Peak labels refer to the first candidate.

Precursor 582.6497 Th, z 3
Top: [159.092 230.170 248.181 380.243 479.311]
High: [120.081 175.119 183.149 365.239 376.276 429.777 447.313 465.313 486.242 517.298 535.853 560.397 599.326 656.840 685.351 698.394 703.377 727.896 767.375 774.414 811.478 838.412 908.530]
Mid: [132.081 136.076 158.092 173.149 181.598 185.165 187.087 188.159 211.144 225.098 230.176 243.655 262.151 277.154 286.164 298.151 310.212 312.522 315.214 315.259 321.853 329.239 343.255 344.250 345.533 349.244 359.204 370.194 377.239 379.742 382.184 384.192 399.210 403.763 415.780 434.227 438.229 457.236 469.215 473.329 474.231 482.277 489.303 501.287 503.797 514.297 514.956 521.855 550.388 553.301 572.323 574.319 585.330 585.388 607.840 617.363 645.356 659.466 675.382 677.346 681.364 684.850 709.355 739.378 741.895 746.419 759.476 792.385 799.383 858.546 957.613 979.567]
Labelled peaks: 175.12 [y1], 262.15 [y2], 399.21 [y3], 486.24 [y4], 599.33 [y5], 698.39 [y6], 811.48 [y7], 908.53 [y8], 979.57 [y9], 434.23 [b2], 767.38 [b4], 838.41 [b5], 158.09 [y1-NH3], 382.18 [y3-NH3], 469.22 [y4-NH3], 681.36 [y6-NH3], 574.32 [y10-H2O++], 517.30 [b3-CH4SO], 703.38 [b4-CH4SO], 774.41 [b5-CH4SO], 553.30 [a3], 739.38 [a4], 310.21 [internal-PLV], 120.08 [imm F], 159.09 [imm W], 230.17 [tag ion]
Candidate sequences:
* (tmt)-M(ox)GFWAPLVLSHSR | almost certain, 99%
Modifications: a TMT 6/10/11-plex tag on the N-terminus and oxidation on M1
Chemical formula: C78[13C]4H125N20[15N]O19S
Theoretical neutral mass: 1744.9286 Da
Error: -0.8 ppm
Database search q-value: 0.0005
Neutral mass: 1744.927 Da
Residues the ladder does not order: M1-G2, F3-W4

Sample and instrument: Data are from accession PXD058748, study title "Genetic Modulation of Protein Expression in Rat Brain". Sampled organism(s): Rattus norvegicus. The sample was digested using trypsin. MS/MS on Orbitrap Fusion, fragmentation by HCD.